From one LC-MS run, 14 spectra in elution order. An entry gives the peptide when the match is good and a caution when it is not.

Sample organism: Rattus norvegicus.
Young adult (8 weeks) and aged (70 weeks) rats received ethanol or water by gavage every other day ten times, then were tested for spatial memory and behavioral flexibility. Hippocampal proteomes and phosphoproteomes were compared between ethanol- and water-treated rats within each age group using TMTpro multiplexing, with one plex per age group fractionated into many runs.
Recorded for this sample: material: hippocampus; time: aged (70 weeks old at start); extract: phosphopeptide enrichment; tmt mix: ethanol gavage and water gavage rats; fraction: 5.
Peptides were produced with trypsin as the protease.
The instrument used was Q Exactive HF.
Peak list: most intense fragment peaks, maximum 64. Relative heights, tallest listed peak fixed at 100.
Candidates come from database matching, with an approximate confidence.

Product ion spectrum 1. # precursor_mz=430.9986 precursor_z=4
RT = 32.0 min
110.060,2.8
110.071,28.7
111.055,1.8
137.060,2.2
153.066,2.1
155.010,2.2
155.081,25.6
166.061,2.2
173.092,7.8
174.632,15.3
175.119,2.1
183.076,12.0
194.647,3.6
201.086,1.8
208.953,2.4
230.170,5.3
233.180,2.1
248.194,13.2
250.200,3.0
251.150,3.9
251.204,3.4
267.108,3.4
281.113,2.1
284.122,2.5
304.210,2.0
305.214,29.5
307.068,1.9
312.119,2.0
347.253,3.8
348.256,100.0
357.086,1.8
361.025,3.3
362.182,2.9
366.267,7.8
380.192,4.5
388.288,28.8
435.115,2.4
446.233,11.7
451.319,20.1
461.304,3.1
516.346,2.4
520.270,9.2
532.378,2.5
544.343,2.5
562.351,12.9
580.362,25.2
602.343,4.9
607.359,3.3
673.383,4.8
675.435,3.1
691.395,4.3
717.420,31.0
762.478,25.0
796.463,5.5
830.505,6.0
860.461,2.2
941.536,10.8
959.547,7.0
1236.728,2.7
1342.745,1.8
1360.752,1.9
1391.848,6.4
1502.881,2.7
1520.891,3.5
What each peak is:
imm(H)	110.07
a2	173.09
b2-H2O	183.08
b2	201.09
intact tag	305.21
b3-H2O	312.12
int ELH-H2O	362.18
int ELH	380.19
y1	451.32
y2-H2O	562.35
y2	580.36
int EK(tmtpro)E-H2O	673.38
int K(tmtpro)EL	675.44
int EK(tmtpro)E	691.40
y3	717.42
y8(2+)	796.46
y4	830.51
y5-H2O	941.54
y5	959.55
y6	1391.85
y7-H2O	1502.88
y7	1520.89
Proposed peptides:
1. EAEK(tmtpro)ELHEK(tmtpro) [99%]
Monoisotopic mass: 1719.9652 Da; Bonds covered: 8 of 8; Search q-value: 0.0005; Precursor neutral mass: 1719.965 Da

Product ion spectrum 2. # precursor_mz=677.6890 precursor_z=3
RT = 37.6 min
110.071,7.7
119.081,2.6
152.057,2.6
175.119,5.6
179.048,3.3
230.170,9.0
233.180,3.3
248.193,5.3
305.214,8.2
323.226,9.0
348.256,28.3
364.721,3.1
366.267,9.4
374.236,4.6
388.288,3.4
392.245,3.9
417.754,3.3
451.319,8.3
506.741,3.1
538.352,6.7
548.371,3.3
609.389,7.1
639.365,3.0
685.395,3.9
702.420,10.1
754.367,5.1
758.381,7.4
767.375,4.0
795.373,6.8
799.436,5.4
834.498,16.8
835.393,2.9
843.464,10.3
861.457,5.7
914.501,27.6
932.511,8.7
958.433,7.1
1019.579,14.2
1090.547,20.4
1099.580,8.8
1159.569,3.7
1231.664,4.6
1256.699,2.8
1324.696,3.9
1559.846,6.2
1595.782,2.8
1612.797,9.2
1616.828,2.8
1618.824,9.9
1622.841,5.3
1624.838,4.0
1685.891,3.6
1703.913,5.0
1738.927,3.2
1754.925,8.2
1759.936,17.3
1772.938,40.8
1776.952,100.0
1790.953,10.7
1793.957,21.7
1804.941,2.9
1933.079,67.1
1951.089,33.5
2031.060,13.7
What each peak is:
intact tag	305.21
b1	392.25
y5(2+)	417.75
y1	451.32
b6(2+)	506.74
y2	538.35
y3	609.39
b4-H3PO4	702.42
y5	834.50
b6-H3PO4	914.50
y7	1019.58
b8-H3PO4	1099.58
y9	1231.66
b10-H3PO4	1324.70
precursor	2031.06
Proposed peptides:
1. (tmtpro)-ST(ph)ARPN(deam)GQPQASK(tmtpro) [75%]
Precursor neutral mass: 2030.045 Da

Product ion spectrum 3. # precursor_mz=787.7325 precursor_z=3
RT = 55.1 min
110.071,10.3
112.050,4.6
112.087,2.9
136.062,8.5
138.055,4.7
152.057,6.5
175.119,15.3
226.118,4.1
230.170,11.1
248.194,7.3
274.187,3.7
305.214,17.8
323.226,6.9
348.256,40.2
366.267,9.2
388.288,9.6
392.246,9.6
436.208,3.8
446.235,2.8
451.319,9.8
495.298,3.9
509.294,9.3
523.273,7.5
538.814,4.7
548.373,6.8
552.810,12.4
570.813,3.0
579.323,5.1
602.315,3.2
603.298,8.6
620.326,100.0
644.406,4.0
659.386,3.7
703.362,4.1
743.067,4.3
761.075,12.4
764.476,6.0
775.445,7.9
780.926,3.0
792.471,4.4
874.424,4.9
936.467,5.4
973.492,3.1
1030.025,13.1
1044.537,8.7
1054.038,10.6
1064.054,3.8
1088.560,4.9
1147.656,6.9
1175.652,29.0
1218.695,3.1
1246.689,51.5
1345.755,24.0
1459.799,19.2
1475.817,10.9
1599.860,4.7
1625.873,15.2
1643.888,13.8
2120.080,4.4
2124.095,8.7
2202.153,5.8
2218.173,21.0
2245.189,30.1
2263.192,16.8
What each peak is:
imm(H)	110.07
imm(R-NH3)	112.09
y1	175.12
int PQ	226.12
intact tag	305.21
b6(2+)	509.29
y4	523.27
b7(2+)	552.81
b8-H2O(2+)	579.32
y5-NH3	603.30
y5	620.33
b3-NH3	644.41
y6-H3PO4	703.36
a4	764.48
b4-NH3	775.45
b12(2+)	780.93
b4	792.47
y10-H3PO4	1088.56
a8	1147.66
b8	1175.65
a9	1218.70
b9	1246.69
b10	1345.76
b11	1459.80
b13-H3PO4	1643.89
Proposed peptides:
1. (tmtpro)-RLSMPQSAAVNTT(ph)PPHNR [99%]
Monoisotopic mass: 2360.1745 Da; Bonds covered: 11 of 17; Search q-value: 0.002; From protein: Ral GTPase-activating protein subunit beta (Ralgapb, P86410); Protein's organism: Rattus norvegicus; Precursor neutral mass: 2360.176 Da

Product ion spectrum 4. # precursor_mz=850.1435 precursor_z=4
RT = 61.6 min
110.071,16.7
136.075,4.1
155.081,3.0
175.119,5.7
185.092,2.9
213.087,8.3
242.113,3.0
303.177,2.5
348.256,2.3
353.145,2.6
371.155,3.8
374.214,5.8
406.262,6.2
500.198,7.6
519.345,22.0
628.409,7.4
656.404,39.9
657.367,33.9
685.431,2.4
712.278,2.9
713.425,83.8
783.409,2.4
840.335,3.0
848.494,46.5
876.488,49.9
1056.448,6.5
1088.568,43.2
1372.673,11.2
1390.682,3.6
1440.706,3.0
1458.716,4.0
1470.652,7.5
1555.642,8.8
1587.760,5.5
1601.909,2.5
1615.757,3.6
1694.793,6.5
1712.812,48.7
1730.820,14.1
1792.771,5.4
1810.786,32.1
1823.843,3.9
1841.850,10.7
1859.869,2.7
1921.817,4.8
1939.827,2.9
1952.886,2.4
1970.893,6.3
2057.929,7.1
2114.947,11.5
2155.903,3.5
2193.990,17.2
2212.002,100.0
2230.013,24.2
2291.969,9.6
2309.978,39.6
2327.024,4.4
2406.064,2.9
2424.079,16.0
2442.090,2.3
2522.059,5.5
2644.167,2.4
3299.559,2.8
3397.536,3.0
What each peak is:
imm(H)	110.07
imm(Y)	136.08
int PG	155.08
y1	175.12
int PS	185.09
int PD	213.09
int PGS	242.11
y3	303.18
int PGSE	371.16
y4	374.21
b1	406.26
int PGSEE	500.20
b2	519.35
a3	628.41
b3	656.40
y7	657.37
a4	685.43
b4	713.43
y9-H3PO4	783.41
a5	848.49
b5	876.49
b7	1088.57
y14-H3PO4	1372.67
b11-H2O	1440.71
b11	1458.72
y14	1470.65
b12	1587.76
y17-H3PO4	1615.76
y18-H3PO4	1712.81
y18-H2O	1792.77
y18	1810.79
y19-H3PO4	1841.85
y19-H2O	1921.82
y19	1939.83
y20-H3PO4	1970.89
y21-H3PO4	2057.93
y22-H3PO4	2114.95
y21	2155.90
y23-H3PO4	2212.00
y23-H2O	2291.97
y23	2309.98
y24-H3PO4	2327.02
y25-H3PO4	2424.08
y25	2522.06
y27-H3PO4	2644.17
precursor	3397.54
Proposed peptides:
1. (tmtpro)-TLHGYPDPGSEEPGADC(cam)SVSRGS(ph)PSVAGAR [80%]
2. (tmtpro)-TLHGYPDPGSEEPGADC(cam)SVS(ph)RGSPSVAGAR [10%]
3. (tmtpro)-TLHGYPDPGSEEPGADC(cam)S(ph)VSRGSPSVAGAR [10%]
From protein: MAP6 domain containing 1 (Map6d1, A0ABK0L8G5); Protein's organism: Rattus norvegicus; Precursor neutral mass: 3396.545 Da

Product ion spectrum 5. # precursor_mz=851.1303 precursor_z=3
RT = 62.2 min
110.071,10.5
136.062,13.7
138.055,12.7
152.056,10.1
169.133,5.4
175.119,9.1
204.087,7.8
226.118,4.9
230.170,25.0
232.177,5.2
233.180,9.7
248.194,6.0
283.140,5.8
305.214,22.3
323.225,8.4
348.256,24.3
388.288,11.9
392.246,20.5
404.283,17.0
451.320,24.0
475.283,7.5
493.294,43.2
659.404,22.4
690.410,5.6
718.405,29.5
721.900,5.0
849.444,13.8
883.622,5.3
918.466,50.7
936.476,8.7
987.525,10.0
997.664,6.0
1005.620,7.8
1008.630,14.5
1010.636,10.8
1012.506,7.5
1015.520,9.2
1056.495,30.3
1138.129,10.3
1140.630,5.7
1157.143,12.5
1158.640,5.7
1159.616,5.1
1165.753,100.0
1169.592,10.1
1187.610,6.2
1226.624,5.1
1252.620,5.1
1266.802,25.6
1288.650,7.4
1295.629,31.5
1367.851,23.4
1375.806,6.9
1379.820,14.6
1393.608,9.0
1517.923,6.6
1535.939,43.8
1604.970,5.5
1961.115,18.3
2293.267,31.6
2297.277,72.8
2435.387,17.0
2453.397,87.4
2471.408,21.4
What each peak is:
int PAN	283.14
intact tag	305.21
b1	392.25
y1	451.32
b2-H2O	475.28
b2	493.29
a4	690.41
b4	718.41
b5	849.44
y2	883.62
b6-H3PO4	918.47
y3	997.66
b7-H3PO4	1015.52
y5	1165.75
b9-H3PO4	1187.61
y6	1266.80
b10-H3PO4	1288.65
y7	1367.85
y9-H2O	1517.92
y9	1535.94
y10-H3PO4	1604.97
y13-H3PO4	1961.12
Proposed peptides:
1. (tmtpro)-STPQMS(ph)PATTPANK(tmtpro)K(tmtpro) [95%]
Monoisotopic mass: 2550.3699 Da; Bonds covered: 11 of 14; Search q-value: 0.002; From protein: GTPase activating protein and VPS9 domains 1 (Gapvd1, A0A8I5Y674); Protein's organism: Rattus norvegicus; Precursor neutral mass: 2550.369 Da

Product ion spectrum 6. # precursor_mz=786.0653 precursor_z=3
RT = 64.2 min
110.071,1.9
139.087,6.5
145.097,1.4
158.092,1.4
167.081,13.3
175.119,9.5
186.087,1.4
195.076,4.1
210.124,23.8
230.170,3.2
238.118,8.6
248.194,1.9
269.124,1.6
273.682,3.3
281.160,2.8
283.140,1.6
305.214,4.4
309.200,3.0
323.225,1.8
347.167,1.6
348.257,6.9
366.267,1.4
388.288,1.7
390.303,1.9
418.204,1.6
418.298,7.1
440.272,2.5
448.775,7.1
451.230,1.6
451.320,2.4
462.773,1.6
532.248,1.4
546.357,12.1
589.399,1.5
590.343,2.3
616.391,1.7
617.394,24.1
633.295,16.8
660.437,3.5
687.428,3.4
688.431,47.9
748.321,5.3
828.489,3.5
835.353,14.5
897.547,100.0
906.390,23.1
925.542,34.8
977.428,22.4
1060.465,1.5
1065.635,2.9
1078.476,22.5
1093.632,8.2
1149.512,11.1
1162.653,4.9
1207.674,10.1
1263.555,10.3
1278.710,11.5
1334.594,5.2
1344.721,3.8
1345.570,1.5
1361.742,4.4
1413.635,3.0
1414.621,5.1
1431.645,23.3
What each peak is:
int S(-h2o)P-CO	139.09
y1-NH3	158.09
int S(-h2o)P	167.08
y1	175.12
int AN	186.09
int AS(-h2o)P	238.12
int PAN	283.14
intact tag	305.21
y3	347.17
a1	390.30
y4	418.20
b1	418.30
int PPANA	451.23
y5	532.25
b2	546.36
a3	589.40
b3	617.39
y6	633.30
a4	660.44
b4	688.43
y7	748.32
b6	828.49
y8	835.35
a7	897.55
y9	906.39
b7	925.54
y10	977.43
y11-H2O	1060.47
a9	1065.64
y11	1078.48
b9	1093.63
y12	1149.51
b10	1207.67
y13	1263.56
b11	1278.71
y14	1334.59
b12-H2O	1361.74
y15-H2O	1413.64
y15-NH3	1414.62
y15	1431.65
Proposed peptides:
1. (tmtpro)-IQAAAS(-h2o)PPANATAASDTNAGDR [85%]
Monoisotopic mass: 2355.1740 Da; Bonds covered: 19 of 21; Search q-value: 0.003; From protein: Glycogen synthase kinase-3 beta (Gsk3b, P18266); Protein's organism: Rattus norvegicus; Precursor neutral mass: 2355.174 Da

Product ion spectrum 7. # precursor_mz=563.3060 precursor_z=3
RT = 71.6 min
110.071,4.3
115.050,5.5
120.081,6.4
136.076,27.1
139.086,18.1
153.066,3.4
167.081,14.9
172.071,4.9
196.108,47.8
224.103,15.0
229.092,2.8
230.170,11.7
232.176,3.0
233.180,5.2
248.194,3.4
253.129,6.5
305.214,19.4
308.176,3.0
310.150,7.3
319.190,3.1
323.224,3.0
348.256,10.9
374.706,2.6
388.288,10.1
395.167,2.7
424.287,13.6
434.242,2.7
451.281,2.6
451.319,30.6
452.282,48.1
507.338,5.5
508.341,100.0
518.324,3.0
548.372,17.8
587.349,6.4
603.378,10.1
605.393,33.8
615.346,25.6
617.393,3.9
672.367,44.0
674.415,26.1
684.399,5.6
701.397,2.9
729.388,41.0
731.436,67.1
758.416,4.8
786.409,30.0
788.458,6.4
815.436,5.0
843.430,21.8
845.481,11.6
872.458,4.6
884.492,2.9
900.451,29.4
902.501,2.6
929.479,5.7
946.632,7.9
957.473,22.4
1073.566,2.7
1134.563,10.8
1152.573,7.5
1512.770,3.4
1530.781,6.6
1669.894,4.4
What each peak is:
int GG	115.05
imm(F)	120.08
imm(Y)	136.08
int S(-h2o)P-CO	139.09
int S(-h2o)P	167.08
int GGG	172.07
int GS(-h2o)P	224.10
int GGGG	229.09
intact tag	305.21
a1	424.29
y1	451.32
b1	452.28
y2	508.34
a2	587.35
y3	605.39
b2	615.35
b3	672.37
y4	674.42
a4	701.40
b4	729.39
y5	731.44
a5	758.42
b5	786.41
y6	788.46
a6	815.44
b6	843.43
y7	845.48
a7	872.46
y8-H2O	884.49
b7	900.45
y8	902.50
a8	929.48
b8	957.47
y11	1073.57
Proposed peptides:
1. (tmtpro)-FYGGGGGGGS(-h2o)PGK(tmtpro) [90%]
Monoisotopic mass: 1686.8975 Da; Bonds covered: 12 of 12; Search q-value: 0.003; From protein: Brain-enriched guanylate kinase-associated protein (Begain, O88881); Protein's organism: Rattus norvegicus; Precursor neutral mass: 1686.896 Da

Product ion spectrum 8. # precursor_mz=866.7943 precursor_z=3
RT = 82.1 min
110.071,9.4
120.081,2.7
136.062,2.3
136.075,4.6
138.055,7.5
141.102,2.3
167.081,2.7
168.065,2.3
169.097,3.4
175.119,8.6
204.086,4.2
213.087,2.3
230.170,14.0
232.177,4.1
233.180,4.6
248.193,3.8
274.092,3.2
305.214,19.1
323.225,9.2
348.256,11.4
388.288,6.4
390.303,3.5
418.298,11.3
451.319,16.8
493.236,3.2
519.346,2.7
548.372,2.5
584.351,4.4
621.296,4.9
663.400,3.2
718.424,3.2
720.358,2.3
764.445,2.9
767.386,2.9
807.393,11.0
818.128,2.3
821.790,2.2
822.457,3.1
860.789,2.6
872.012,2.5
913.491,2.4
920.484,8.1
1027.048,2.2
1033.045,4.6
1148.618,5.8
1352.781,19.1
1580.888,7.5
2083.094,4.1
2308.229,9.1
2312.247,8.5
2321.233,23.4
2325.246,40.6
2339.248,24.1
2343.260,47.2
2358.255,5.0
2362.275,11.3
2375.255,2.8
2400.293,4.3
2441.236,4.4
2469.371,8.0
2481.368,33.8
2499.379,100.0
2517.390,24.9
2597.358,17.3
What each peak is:
y1	175.12
intact tag	305.21
a1	390.30
b1	418.30
y5	493.24
b2	519.35
a3	548.37
y6	621.30
b4	663.40
y7	720.36
b5	764.45
y8	807.39
precursor-H2O(3+)	860.79
y9	920.48
b9-H3PO4	1148.62
y10	1352.78
y12	1580.89
y18-H3PO4	2083.09
Proposed peptides:
1. (tmtpro)-LTGSTS(ph)SLN(deam)K(tmtpro)LSVQSSGSR [90%]
Monoisotopic mass: 2597.3559 Da; Bonds covered: 12 of 18; Precursor neutral mass: 2597.361 Da

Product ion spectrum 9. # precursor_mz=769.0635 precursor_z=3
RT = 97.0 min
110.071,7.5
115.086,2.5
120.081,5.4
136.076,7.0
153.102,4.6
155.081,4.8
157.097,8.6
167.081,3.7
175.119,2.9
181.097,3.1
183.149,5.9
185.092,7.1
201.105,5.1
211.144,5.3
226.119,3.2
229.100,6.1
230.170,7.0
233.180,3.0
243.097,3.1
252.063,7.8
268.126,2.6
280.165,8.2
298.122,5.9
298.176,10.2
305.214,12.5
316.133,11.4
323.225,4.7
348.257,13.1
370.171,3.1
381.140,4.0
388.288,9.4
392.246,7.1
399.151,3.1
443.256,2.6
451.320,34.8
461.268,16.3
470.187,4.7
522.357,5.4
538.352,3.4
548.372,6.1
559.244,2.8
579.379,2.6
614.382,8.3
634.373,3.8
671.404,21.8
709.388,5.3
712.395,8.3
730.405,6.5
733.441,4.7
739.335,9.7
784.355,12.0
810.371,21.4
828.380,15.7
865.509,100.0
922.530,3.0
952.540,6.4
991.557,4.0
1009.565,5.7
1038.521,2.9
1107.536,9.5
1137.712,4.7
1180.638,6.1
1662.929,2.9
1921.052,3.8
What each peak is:
imm(Y)	136.08
int PG	155.08
int SP-CO	157.10
int SP-H2O	167.08
int PL-CO	183.15
int SP	185.09
int PM-CO	201.11
int PL	211.14
int PM	229.10
int PLS-H2O	280.17
int SPM-H2O	298.12
int PLS	298.18
intact tag	305.21
int SPM	316.13
b1	392.25
y1	451.32
b2-H3PO4	461.27
b2	559.24
y2	614.38
y3	671.40
b5-H3PO4	730.41
b4-H2O	739.34
b5-H2O	810.37
b5	828.38
y5	865.51
y6	952.54
b7	1038.52
b8-H2O	1107.54
y8	1180.64
Proposed peptides:
1. (tmtpro)-SS(ph)PTAPLSPMSPPGYK(tmtpro) [99%]
Monoisotopic mass: 2304.1722 Da; Bonds covered: 10 of 15; From protein: Gap junction alpha-1 protein (Gja1, P08050); Protein's organism: Rattus norvegicus; Precursor neutral mass: 2304.169 Da

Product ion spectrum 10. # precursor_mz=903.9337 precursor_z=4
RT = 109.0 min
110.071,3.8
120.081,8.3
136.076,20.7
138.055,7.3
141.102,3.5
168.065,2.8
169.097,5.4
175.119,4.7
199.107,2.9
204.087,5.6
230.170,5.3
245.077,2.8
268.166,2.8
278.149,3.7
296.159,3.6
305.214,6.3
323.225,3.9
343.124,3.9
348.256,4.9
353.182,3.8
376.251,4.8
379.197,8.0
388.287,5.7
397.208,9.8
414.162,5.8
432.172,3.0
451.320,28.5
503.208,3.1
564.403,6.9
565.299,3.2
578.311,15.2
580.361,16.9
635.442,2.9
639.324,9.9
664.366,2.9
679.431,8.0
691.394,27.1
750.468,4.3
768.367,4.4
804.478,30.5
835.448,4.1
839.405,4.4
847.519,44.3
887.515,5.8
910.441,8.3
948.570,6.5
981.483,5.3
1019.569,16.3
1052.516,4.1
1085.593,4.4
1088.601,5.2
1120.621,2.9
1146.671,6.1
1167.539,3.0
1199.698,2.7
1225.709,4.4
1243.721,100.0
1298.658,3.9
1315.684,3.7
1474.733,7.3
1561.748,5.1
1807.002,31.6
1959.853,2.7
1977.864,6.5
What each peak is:
imm(Y)	136.08
int PA-CO	141.10
int PA	169.10
int PT	199.11
int DE	245.08
int PAV	268.17
int PPT-H2O	278.15
int PPT	296.16
intact tag	305.21
a1	348.26
b1	376.25
int PPTT	397.21
y1	451.32
int PPTTPA	565.30
b3	578.31
y2	580.36
y3	679.43
b4	691.39
y4	750.47
b5	804.48
y5	847.52
b6-H2O	887.52
y6	948.57
b7	1019.57
b8	1120.62
y8	1146.67
y9-H2O	1225.71
y9	1243.72
Proposed peptides:
1. (tmtpro)-ASDILTNTS(ph)GSMDEGDDYLPPTTPAVEK(tmtpro) [40%]
2. (tmtpro)-ASDILTNTSGS(ph)MDEGDDYLPPTTPAVEK(tmtpro) [40%]
3. (tmtpro)-ASDILTNTSGSMDEGDDY(ph)LPPTTPAVEK(tmtpro) [15%]
From protein: Microtubule-associated protein 2 (Map2, P15146); Protein's organism: Rattus norvegicus; Precursor neutral mass: 3611.706 Da

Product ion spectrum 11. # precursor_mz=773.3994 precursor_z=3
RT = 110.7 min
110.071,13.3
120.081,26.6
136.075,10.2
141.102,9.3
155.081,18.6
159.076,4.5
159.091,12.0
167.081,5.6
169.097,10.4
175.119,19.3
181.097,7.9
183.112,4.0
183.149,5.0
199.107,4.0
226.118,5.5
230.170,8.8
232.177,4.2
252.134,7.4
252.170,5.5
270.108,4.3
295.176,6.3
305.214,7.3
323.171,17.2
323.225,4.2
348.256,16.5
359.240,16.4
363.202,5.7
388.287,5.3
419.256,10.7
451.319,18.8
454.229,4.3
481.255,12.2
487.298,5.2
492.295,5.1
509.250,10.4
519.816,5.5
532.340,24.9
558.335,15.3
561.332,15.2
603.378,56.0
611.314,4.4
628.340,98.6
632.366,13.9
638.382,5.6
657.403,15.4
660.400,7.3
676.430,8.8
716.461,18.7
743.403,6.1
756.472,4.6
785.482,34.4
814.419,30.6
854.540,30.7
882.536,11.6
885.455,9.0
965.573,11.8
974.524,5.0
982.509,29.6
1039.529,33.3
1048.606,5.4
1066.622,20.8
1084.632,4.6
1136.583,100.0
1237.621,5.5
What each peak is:
int PA-CO	141.10
int PG	155.08
imm(W)	159.09
int PA	169.10
y1	175.12
int PT-H2O	181.10
int PT	199.11
int GPA	226.12
int PGP	252.13
int PGD	270.11
intact tag	305.21
int PGPA	323.17
y3	359.24
b1	419.26
int PTTPG	454.23
int PGPAW	509.25
b2	532.34
b3	603.38
y6-NH3	611.31
y6	628.34
b4	716.46
b5-H3PO4	785.48
y7	814.42
b6-H3PO4	882.54
y8	885.46
y9	982.51
y10	1039.53
b8-H3PO4	1084.63
y11	1136.58
y12	1237.62
Proposed peptides:
1. (tmtpro)-NLAIS(ph)PTTPGPAWPGDALR [98%]
Monoisotopic mass: 2317.1792 Da; Bonds covered: 13 of 18; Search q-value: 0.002; From protein: Neurochondrin (Ncdn, O35095); Protein's organism: Rattus norvegicus; Precursor neutral mass: 2317.176 Da

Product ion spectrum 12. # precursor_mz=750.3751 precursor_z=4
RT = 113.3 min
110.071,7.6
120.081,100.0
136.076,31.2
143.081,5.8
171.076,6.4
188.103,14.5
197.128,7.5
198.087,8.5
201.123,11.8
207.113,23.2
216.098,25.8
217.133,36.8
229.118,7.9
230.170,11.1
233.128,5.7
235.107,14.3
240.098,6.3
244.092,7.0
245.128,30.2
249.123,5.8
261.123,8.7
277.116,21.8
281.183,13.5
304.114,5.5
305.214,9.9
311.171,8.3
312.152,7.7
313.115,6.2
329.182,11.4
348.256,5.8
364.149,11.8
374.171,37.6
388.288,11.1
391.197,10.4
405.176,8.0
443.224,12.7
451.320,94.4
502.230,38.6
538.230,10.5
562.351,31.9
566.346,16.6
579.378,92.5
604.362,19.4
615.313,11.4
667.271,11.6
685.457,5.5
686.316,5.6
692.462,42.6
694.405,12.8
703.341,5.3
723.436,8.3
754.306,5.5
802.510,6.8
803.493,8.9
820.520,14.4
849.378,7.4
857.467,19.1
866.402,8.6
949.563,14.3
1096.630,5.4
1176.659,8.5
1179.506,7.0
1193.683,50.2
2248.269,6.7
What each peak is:
imm(F)	120.08
imm(Y)	136.08
a2	188.10
int VP	197.13
b2-H2O	198.09
int EV-CO	201.12
int SF-CO	207.11
b2	216.10
int PF-CO	217.13
int EV	229.12
int PY-CO	233.13
int SF	235.11
int NE	244.09
int PF	245.13
int FE-CO	249.12
int PY	261.12
int FE	277.12
intact tag	305.21
b3-H2O	311.17
b3-NH3	312.15
b3	329.18
int ESF	364.15
int PFE	374.17
int FEQ	405.18
b4	443.22
y1	451.32
int PFEQ	502.23
int NPYY	538.23
y2-NH3	562.35
y2	579.38
int PFEQI	615.31
int PYYNE	667.27
b6-NH3	686.32
y3	692.46
b6	703.34
int PYYNES	754.31
y4-H2O	802.51
y4-NH3	803.49
y4	820.52
b7-NH3	849.38
b7	866.40
y5	949.56
y6	1096.63
y7-NH3	1176.66
y7	1193.68
Proposed peptides:
1. NTLNPYYNESFSFEVPFEQIQK(tmtpro) [99%]
Monoisotopic mass: 2997.4721 Da; Bonds covered: 12 of 21; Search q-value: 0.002; From protein: Synaptotagmin-1 (Syt1, P21707); Protein's organism: Rattus norvegicus; Precursor neutral mass: 2997.471 Da

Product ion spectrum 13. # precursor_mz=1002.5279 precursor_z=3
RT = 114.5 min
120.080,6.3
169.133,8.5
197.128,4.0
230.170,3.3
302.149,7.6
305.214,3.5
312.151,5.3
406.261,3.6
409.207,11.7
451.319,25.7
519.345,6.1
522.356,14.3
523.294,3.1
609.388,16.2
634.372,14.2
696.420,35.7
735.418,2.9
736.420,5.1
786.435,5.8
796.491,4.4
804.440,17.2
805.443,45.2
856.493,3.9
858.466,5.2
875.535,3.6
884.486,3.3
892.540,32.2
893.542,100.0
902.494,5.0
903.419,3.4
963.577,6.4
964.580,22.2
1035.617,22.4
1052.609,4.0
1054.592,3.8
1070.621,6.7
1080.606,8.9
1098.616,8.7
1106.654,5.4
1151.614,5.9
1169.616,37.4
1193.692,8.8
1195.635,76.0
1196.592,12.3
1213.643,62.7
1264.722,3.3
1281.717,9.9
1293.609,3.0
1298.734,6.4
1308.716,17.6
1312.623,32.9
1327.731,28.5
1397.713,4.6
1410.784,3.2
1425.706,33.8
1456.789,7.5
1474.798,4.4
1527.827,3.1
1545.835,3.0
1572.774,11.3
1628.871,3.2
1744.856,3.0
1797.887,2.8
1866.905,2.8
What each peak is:
imm(F)	120.08
intact tag	305.21
b1	406.26
int PPVD	409.21
y1	451.32
b2	519.35
y2	522.36
y3	609.39
b3	634.37
y4	696.42
b4	735.42
b5-H3PO4	804.44
y6	892.54
y7	963.58
Proposed peptides:
1. (tmtpro)-TIDTS(ph)PPVDIFATASAAAPVSSAK(tmtpro) [85%]
Monoisotopic mass: 3004.5655 Da; Bonds covered: 10 of 23; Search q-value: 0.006; From protein: Clathrin coat assembly protein AP180 (Snap91, Q05140); Protein's organism: Rattus norvegicus; Precursor neutral mass: 3004.562 Da

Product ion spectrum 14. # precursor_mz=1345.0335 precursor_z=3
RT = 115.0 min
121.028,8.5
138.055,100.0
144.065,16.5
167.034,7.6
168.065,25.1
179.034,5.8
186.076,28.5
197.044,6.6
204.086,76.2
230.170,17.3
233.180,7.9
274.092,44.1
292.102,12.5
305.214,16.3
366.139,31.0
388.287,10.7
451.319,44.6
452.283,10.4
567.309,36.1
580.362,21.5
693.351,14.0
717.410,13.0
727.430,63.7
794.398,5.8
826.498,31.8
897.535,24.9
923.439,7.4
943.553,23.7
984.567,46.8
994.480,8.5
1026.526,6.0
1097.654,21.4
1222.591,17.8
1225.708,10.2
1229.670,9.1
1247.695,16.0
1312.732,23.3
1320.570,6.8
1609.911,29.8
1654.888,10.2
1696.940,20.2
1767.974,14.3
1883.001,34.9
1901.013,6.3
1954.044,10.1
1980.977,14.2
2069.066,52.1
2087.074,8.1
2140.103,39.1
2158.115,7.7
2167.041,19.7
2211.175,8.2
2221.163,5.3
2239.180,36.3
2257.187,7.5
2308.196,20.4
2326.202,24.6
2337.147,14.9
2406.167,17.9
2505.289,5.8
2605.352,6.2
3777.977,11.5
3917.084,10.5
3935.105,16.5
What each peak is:
intact tag	305.21
y1	451.32
b1	452.28
b2	567.31
y2	580.36
b4-H3PO4	693.35
y3	727.43
b5-H3PO4	794.40
y4	826.50
y5	897.54
b6-H3PO4	923.44
y6	984.57
b7-H3PO4	994.48
y7	1097.65
b9-H3PO4	1222.59
y8	1225.71
y9	1312.73
b9	1320.57
y12	1609.91
b10-H3PO4	1654.89
y13	1696.94
b11-H3PO4	1767.97
b12-H3PO4	1883.00
b13-H3PO4	1954.04
b12	1980.98
b14-H3PO4	2069.07
b15-H3PO4	2140.10
b14	2167.04
b16-H3PO4	2239.18
b17-H3PO4	2326.20
b16	2337.15
b17-H2O	2406.17
Proposed peptides:
1. (tmtpro)-FN(deam)GS(ph)TEALDK(tmtpro)LDADAVSPTVSQLSAVFEK(tmtpro) [90%]
Monoisotopic mass: 4032.0802 Da; Bonds covered: 16 of 28; Precursor neutral mass: 4032.079 Da